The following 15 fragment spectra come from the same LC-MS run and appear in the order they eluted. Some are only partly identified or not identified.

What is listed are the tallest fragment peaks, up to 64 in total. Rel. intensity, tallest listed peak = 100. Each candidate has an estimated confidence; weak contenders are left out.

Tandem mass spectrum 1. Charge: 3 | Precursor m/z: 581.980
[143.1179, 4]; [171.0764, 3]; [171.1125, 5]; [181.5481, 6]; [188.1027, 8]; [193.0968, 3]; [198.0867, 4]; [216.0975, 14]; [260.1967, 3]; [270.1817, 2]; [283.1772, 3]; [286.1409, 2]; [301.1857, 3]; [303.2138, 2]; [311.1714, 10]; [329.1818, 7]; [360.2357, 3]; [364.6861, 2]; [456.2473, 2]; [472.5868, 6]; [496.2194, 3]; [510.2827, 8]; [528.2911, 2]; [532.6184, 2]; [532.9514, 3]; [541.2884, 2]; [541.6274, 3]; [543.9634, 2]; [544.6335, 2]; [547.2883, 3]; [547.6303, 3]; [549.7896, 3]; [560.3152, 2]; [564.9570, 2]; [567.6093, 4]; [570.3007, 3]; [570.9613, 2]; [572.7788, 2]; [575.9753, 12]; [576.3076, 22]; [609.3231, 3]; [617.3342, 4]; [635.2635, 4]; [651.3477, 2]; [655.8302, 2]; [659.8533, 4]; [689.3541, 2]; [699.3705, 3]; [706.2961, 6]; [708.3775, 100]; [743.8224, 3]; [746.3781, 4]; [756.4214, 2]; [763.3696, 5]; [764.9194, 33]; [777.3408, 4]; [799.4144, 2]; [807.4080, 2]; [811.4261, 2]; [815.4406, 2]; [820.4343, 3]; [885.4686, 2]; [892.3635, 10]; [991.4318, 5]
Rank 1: NTLPTKETIEQEK(cam)R [30%]; else NTLPTKETIE(cam)QEKR [20%]; else NTLPTKETIEQE(cam)KR [15%]; else NTLPTK(cam)ETIEQEKR [5%]
Localization is not certain.
Neutral mass: 1742.918 Da
Peak annotations, taking the likeliest candidate:
a(2) 188.1027
b(2)-H2O 198.0867
b(2) 216.0975
a(3) 301.1857
b(3)-H2O 311.1714
b(3) 329.1818
y(2) 360.2357
y(5)-H2O^2+ 364.6861
PTKE internal 456.2473
y(11)^3+ 472.5868
y(12)^3+ 510.2827
y(13)^3+ 543.9634
precursor-H2O^3+ 575.9753
precursor-NH3^3+ 576.3076
y(9)^2+ 609.3231
y(4) 617.3342
y(10)^2+ 659.8533
y(11)-H2O^2+ 699.3705
y(11)^2+ 708.3775
y(5) 746.3781
y(12)^2+ 764.9194
y(13)^2+ 815.4406
b(8) 885.4686

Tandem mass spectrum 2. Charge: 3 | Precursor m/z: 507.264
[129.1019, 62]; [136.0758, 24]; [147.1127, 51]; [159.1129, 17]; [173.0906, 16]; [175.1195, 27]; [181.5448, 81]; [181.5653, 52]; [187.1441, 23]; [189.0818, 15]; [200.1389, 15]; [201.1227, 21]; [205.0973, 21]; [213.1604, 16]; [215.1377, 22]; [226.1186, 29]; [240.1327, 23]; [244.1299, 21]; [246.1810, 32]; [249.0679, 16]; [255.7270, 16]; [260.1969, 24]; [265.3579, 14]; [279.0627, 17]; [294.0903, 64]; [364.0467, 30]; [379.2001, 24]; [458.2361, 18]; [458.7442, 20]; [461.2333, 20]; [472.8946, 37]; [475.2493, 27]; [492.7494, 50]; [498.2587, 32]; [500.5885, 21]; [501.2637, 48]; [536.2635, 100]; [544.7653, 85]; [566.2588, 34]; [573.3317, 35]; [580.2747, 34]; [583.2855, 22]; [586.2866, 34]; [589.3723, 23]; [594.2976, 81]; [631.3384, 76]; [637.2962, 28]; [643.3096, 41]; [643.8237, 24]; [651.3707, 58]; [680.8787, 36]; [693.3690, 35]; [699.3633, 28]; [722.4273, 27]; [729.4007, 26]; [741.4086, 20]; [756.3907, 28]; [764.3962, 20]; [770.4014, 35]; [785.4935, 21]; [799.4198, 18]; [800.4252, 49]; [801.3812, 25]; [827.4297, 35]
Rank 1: KAE(cam)EQLALATNM(ox)K [15%]; else KAEE(cam)QLALATNM(ox)K [15%]
Localization is not certain.
Neutral mass: 1518.770 Da
Peak annotations, taking the likeliest candidate:
y(1)-H2O 129.1019
y(1) 147.1127
b(2) 200.1389
precursor-H2O^3+ 501.2637
y(5) 580.2747
b(5) 643.3096
y(6) 693.3690
b(6) 756.3907
y(7) 764.3962
b(7) 827.4297

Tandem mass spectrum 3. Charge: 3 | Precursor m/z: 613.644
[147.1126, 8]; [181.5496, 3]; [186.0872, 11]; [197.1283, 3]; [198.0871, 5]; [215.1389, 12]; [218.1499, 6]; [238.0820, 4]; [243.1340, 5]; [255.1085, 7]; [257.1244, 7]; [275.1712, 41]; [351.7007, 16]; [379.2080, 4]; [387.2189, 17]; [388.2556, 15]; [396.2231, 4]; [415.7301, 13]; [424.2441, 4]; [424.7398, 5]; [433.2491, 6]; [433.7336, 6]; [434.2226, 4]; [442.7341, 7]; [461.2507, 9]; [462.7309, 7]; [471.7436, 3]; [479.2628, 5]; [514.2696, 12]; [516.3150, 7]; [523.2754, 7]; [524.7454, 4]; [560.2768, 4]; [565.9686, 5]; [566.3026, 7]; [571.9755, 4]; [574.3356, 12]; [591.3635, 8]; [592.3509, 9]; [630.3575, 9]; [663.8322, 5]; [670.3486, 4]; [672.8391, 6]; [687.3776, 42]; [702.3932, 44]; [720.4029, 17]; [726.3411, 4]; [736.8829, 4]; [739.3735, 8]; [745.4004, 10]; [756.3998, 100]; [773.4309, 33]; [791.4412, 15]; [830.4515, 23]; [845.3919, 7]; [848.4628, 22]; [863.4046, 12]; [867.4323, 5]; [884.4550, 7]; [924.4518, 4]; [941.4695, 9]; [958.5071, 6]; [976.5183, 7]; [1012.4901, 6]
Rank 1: no peptide assigned
Neutral mass: 1837.910 Da

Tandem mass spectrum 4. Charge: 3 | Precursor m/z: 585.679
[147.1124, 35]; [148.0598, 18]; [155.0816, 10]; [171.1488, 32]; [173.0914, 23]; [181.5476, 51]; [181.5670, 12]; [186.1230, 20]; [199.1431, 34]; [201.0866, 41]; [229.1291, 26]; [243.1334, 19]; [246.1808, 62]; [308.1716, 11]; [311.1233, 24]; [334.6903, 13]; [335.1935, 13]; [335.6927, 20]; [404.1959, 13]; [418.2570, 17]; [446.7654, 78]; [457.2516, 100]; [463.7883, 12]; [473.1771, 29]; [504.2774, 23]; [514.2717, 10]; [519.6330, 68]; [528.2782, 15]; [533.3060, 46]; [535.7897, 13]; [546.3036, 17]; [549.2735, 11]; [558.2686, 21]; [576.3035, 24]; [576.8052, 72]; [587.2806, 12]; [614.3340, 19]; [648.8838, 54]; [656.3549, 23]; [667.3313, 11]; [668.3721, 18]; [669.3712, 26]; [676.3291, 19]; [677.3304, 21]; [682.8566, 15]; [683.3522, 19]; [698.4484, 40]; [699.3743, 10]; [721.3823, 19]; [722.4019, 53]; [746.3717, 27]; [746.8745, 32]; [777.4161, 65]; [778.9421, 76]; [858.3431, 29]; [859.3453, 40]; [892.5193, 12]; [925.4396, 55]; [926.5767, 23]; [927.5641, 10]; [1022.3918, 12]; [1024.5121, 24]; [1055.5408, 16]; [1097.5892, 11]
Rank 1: VVIM(ox)GAGK(cam)PAAVVLQTK [35%]
Neutral mass: 1754.015 Da
Peak annotations:
y(1) 147.1124
a(2) 171.1488
b(2) 199.1431
y(9)^2+ 463.7883
y(15)^3+ 519.6330
y(13)^2+ 648.8838
y(14)^2+ 722.4019
y(15)^2+ 778.9421

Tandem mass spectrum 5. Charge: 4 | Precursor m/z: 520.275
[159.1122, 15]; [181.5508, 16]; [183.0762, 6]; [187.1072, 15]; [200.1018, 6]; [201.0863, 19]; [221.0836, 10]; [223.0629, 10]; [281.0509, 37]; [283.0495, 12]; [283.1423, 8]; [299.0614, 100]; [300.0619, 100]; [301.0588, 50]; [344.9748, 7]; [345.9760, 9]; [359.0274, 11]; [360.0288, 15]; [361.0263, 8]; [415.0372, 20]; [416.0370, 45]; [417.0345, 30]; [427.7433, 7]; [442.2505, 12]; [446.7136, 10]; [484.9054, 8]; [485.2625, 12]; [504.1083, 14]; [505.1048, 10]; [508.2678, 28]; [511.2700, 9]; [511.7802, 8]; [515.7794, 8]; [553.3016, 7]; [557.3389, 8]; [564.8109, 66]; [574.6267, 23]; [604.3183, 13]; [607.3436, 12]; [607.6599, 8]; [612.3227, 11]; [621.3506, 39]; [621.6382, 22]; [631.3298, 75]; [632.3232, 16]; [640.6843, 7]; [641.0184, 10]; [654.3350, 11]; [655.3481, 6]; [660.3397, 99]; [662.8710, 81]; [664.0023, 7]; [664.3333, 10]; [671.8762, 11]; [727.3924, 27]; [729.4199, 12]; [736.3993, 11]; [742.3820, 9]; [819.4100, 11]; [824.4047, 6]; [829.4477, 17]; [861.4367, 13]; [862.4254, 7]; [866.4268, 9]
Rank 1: VSGLGDKVDVGK(cam)DQEFTVK [30%]
Neutral mass: 2077.071 Da
Peak annotations:
a(2) 159.1122
b(2) 187.1072
y(15)^3+ 574.6267
y(10)^2+ 604.3183
y(16)^3+ 612.3227
y(17)^3+ 631.3298
y(18)^3+ 660.3397
y(15)^2+ 861.4367
y(7) 866.4268

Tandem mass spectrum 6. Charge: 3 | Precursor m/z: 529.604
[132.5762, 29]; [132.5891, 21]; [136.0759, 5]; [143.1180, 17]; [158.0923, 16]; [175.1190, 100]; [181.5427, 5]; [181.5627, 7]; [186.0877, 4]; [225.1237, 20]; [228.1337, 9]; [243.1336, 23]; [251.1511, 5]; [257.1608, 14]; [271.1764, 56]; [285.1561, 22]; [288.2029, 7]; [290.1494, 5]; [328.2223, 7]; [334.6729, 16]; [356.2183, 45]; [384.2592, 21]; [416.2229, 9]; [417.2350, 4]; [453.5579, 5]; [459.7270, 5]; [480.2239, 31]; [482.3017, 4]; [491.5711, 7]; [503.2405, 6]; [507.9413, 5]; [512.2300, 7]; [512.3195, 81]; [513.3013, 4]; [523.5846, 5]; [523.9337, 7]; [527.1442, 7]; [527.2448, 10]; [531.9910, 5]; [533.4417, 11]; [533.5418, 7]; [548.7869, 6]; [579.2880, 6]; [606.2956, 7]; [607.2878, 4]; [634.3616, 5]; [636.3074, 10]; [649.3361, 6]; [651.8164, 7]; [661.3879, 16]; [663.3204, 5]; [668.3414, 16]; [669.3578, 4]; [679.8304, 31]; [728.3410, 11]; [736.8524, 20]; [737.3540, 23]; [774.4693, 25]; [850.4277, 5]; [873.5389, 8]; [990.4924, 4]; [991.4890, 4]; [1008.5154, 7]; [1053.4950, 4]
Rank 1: (cam)-NLLHVTDTGVGM(ox)TR [65%]
Neutral mass: 1585.790 Da
Peak annotations:
y(1)-NH3 158.0923
y(1) 175.1190
a(2) 257.1608
b(2) 285.1561
y(5)^2+ 290.1494
y(4)-CH4SO 416.2229
y(4) 480.2239
precursor-NH3^3+ 523.9337
y(5) 579.2880
b(5) 634.3616
y(6) 636.3074
y(12)^2+ 651.8164
y(7) 737.3540
b(7) 850.4277
b(9)-H2O 990.4924
b(9)-NH3 991.4890
b(9) 1008.5154

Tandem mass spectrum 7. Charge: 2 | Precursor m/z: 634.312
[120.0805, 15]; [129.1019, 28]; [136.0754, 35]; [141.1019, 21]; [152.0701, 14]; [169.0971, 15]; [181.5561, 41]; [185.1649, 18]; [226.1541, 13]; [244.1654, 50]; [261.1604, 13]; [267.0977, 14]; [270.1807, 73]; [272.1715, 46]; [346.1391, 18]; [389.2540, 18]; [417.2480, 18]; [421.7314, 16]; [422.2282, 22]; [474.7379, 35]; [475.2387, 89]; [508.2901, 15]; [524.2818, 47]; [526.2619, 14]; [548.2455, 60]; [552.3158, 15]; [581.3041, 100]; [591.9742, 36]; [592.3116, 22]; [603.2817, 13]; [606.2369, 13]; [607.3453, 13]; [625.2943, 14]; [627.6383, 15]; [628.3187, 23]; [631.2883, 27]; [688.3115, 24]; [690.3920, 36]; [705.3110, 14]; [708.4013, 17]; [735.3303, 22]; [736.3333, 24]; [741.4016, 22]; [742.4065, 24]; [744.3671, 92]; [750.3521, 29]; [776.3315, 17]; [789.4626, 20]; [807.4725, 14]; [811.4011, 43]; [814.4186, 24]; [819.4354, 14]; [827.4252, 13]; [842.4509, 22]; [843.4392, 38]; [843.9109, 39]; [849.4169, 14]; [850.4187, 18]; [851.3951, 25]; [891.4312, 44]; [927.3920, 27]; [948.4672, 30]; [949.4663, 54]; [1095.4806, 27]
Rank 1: GVLFYGPP(ox)GC(cam)GK [35%]
Neutral mass: 1266.609 Da
Peak annotations:
immonium F 120.0805
a(2) 129.1019
immonium Y 136.0754
b(3) 270.1807
a(4) 389.2540
b(4) 417.2480
precursor-H2O^2+ 625.2943
y(6) 631.2883
y(7) 688.3115

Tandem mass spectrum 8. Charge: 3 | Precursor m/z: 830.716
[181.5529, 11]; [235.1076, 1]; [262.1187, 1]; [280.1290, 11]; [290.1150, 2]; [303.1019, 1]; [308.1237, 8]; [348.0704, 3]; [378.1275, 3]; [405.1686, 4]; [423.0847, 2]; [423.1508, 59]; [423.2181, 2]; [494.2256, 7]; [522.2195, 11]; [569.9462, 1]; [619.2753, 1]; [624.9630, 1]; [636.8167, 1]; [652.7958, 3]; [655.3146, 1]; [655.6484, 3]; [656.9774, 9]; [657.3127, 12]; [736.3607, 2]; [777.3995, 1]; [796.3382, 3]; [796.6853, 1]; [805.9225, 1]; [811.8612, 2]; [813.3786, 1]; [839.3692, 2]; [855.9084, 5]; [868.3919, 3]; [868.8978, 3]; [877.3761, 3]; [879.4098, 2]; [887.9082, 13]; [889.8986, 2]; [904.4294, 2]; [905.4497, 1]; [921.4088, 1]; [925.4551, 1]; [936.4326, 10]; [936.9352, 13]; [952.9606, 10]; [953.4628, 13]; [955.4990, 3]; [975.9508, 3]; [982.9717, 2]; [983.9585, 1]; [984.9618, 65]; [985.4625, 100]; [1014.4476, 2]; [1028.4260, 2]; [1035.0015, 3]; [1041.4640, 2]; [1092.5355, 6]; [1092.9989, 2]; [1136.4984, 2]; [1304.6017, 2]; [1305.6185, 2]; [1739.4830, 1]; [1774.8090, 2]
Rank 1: (cam)-SYDVPPPPM(ox)EPDHPFYSNISK [35%]
Neutral mass: 2489.126 Da
Peak annotations:
a(2) 280.1290
b(2)-H2O 290.1150
b(2) 308.1237
b(3) 423.1508
a(4) 494.2256
b(4) 522.2195
b(5) 619.2753
b(7) 813.3786
y(15)-CH4SO^2+ 855.9084
y(15)^2+ 887.9082
y(16)-CH4SO^2+ 904.4294
y(16)^2+ 936.4326
y(16)^2+ 13C 936.9352
y(17)-CH4SO^2+ 952.9606
y(17)-CH4SO^2+ 13C 953.4628
y(8) 955.4990
y(17)-H2O^2+ 975.9508
y(17)^2+ 984.9618
y(17)^2+ 13C 985.4625
y(9) 1092.5355
y(15) 1774.8090

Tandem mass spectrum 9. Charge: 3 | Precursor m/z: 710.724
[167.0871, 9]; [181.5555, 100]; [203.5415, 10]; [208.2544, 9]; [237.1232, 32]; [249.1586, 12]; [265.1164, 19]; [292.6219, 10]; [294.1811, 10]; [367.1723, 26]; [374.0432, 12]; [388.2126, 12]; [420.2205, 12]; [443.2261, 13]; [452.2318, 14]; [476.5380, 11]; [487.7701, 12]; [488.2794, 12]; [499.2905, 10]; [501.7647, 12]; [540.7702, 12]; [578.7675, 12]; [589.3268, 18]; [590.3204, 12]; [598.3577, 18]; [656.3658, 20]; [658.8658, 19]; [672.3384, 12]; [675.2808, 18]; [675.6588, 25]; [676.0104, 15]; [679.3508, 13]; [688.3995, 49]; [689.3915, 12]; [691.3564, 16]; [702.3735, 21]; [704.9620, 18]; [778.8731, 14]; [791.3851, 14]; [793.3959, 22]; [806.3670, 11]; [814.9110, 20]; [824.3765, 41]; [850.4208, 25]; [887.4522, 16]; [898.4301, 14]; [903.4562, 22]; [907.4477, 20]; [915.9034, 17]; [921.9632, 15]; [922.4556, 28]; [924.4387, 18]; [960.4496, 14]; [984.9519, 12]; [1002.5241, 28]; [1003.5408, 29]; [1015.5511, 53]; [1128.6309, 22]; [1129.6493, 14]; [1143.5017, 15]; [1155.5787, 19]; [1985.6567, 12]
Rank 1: EK(cam)YPSLQVIGGNVVTAAQAK [20%]; else E(cam)KYPSLQVIGGNVVTAAQAK [10%]; else (cam)-EKYPSLQVIGGNVVTAAQAK [5%]
Localization is not certain.
Neutral mass: 2129.150 Da
Peak annotations, taking the likeliest candidate:
b(7)-H2O^2+ 443.2261
b(7)^2+ 452.2318
y(5) 488.2794
b(8)^2+ 501.7647
y(6) 589.3268
b(12)^2+ 672.3384
y(7) 688.3995
b(7) 903.4562
b(8) 1002.5241
y(11) 1015.5511
y(12) 1128.6309

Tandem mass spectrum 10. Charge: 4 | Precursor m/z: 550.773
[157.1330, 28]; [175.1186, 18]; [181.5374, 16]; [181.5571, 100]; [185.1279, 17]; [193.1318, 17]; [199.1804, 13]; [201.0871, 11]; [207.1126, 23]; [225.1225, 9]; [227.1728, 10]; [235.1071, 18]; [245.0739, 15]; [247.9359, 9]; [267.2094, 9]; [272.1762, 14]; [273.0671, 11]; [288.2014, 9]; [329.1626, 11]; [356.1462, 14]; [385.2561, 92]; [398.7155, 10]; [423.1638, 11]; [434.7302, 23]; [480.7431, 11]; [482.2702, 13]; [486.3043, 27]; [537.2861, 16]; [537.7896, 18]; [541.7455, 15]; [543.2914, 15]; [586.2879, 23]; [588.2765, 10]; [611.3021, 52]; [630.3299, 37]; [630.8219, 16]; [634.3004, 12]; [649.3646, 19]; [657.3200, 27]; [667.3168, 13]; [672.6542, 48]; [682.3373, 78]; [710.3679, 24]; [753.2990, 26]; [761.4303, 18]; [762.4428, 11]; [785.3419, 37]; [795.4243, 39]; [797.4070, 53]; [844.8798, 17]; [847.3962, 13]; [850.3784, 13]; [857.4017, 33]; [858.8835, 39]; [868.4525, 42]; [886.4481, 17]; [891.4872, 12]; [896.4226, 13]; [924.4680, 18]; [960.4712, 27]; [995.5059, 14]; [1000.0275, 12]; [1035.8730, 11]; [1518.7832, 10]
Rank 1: ALDEYYDK(cam)HFTEFVPLR [20%]; else ALDEYYDKH(cam)FTEFVPLR [20%]; else ALDEYYDKHFTE(cam)FVPLR [15%]; else ALDEYYD(cam)KHFTEFVPLR [10%]
Localization is not certain.
Neutral mass: 2199.063 Da
Peak annotations, taking the likeliest candidate:
a(2) 157.1330
y(1) 175.1186
b(2) 185.1279
y(3)^2+ 193.1318
y(2) 288.2014
y(3) 385.2561
y(14)^3+ 634.3004
y(15)^3+ 672.6542
b(12)^2+ 785.3419
b(13)-NH3^2+ 850.3784
b(13)^2+ 858.8835
y(13)^2+ 886.4481

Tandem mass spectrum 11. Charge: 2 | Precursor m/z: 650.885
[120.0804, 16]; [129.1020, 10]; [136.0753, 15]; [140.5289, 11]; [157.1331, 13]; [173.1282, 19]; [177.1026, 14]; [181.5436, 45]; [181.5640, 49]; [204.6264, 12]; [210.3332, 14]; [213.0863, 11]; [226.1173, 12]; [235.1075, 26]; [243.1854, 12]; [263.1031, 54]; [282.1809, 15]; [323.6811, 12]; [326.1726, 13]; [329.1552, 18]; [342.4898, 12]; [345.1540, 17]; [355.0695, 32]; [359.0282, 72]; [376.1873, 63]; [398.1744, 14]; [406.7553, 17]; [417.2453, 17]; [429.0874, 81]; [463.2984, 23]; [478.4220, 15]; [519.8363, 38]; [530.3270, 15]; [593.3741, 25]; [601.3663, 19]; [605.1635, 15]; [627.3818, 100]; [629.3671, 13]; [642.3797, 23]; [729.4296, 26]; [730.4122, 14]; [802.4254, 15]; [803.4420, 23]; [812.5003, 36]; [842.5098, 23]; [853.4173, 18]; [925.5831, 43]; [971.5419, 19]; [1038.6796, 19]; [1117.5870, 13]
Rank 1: DFLLK(cam)PELLR [90%]
Neutral mass: 1299.755 Da
Peak annotations:
immonium F 120.0804
a(2) 235.1075
b(2) 263.1031
b(3) 376.1873
y(6)^2+ 406.7553
y(7)^2+ 463.2984
y(8)^2+ 519.8363
y(4) 530.3270
y(9)^2+ 593.3741
y(5) 627.3818
precursor-NH3^2+ 642.3797
y(6) 812.5003
y(7) 925.5831
y(8) 1038.6796

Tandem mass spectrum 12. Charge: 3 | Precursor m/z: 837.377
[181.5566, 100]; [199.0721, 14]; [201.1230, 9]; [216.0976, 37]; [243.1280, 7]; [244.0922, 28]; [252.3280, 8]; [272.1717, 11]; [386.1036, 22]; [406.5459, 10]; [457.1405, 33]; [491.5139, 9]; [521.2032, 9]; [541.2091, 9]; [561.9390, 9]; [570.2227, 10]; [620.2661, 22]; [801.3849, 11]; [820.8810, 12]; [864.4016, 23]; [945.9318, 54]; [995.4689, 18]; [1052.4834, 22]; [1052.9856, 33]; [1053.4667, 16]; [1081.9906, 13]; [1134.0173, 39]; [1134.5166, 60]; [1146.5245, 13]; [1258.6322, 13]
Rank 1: (cam)-GEYNVYSTFQSHEPEFDYLK [20%]; else GE(cam)YNVYSTFQSHEPEFDYLK [20%]
Localization is not certain.
Neutral mass: 2509.109 Da
Peak annotations, taking the likeliest candidate:
a(2) 216.0976
b(2) 244.0922
b(4) 521.2032
b(5) 620.2661
y(13)^2+ 820.8810
y(14)^2+ 864.4016
y(15)^2+ 945.9318
y(16)^2+ 995.4689
y(17)^2+ 1052.4834
y(17)^2+ 13C 1052.9856
y(18)^2+ 1134.0173
y(18)^2+ 13C 1134.5166

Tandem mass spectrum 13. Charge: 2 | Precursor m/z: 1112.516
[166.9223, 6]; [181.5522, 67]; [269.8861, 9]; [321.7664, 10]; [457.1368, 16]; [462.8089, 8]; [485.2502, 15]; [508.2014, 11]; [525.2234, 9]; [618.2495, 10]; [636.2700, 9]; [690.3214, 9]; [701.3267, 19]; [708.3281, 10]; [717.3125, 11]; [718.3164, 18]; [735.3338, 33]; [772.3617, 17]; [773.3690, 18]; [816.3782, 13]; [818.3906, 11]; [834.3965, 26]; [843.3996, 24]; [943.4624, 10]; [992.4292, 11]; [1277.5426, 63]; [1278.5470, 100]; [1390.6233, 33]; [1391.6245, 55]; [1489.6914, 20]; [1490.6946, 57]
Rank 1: AGYTDQVVIGM(diox)DVAASEFYR [40%]
Neutral mass: 2223.017 Da
Peak annotations:
y(3) 485.2502
b(5) 508.2014
b(6)-H2O 618.2495
b(6) 636.2700
y(5) 701.3267
b(7)-H2O 717.3125
b(7)-NH3 718.3164
b(7) 735.3338
y(6) 772.3617
b(8)-H2O 816.3782
b(8) 834.3965
y(7) 843.3996
y(11) 1277.5426
y(12) 1390.6233
y(12) 13C 1391.6245
y(13) 1489.6914

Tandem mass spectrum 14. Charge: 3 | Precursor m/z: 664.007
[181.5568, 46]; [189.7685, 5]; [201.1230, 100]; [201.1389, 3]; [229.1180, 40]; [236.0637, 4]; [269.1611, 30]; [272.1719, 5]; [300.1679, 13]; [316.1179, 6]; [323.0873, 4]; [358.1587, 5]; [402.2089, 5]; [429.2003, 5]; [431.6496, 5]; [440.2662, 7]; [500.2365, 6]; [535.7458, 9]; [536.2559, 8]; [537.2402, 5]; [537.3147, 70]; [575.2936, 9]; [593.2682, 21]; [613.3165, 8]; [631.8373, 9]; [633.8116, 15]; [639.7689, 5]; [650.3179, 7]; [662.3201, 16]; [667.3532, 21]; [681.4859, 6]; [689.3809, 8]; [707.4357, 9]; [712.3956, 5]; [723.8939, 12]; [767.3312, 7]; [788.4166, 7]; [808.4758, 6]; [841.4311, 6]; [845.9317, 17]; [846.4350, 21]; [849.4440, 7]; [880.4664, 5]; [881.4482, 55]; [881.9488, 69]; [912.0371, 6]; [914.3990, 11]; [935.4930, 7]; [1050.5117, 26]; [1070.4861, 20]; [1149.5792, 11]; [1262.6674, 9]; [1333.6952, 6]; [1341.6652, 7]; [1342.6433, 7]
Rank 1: DLADELALVDVM(ox)EDK(cam)LK [35%]; else DLADELALVDVM(ox)E(cam)DKLK [20%]; else DLADELALVDVM(ox)ED(cam)KLK [15%]
Localization is not certain.
Neutral mass: 1988.999 Da
Peak annotations, taking the likeliest candidate:
a(2) 201.1230
b(2) 229.1180
DEL internal 358.1587
LADE internal 429.2003
y(9)^2+ 575.2936
y(10)^2+ 631.8373
y(11)^2+ 667.3532
y(5) 689.3809
y(12)^2+ 723.8939
y(13)^2+ 788.4166
b(8) 841.4311
y(14)^2+ 845.9317
y(14)^2+ 13C 846.4350
y(15)-CH4SO^2+ 849.4440
y(15)^2+ 881.4482
y(15)^2+ 13C 881.9488
y(7) 935.4930
y(8) 1050.5117
y(9) 1149.5792
y(10) 1262.6674
y(11) 1333.6952

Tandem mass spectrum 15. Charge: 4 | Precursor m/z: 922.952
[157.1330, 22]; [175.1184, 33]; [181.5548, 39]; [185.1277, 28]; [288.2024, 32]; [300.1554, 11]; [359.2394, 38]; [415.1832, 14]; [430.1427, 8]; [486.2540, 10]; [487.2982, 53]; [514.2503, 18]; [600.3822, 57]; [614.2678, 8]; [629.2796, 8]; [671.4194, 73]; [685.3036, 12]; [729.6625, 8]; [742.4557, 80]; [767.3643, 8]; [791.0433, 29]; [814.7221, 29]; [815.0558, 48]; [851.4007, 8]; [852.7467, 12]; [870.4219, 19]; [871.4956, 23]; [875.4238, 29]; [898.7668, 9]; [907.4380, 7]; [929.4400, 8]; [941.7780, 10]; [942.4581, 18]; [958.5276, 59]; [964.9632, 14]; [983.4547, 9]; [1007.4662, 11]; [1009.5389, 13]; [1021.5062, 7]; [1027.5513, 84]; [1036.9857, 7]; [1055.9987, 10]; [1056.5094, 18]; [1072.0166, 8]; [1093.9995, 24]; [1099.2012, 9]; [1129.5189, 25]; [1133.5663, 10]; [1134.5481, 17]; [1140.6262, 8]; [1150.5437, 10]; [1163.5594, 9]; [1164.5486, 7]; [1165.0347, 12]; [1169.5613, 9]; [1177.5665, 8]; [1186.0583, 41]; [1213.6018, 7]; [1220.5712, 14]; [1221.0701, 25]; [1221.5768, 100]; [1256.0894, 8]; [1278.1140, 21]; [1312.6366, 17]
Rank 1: none found
Neutral mass: 3687.779 Da

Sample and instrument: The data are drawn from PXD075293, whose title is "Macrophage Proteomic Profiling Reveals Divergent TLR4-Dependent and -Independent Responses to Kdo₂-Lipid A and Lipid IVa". Organism: Mus musculus. Immortalized mouse bone-marrow-derived macrophages were stimulated with hexa-acylated Kdo2-lipid A or tetra-acylated lipid IVa extracellularly, by transfection, or by Pam3CSK4 priming followed by transfection (non-canonical inflammasome stimulation), and profiled by label-free proteomics. These runs are a pilot comparing acyloxyacyl hydrolase (AOAH) knockout and wild-type macrophages under double stimulation with Kdo2-lipid A. Digestion was done with trypsin. MS2 spectra: HCD, acquired on LTQ Orbitrap Elite.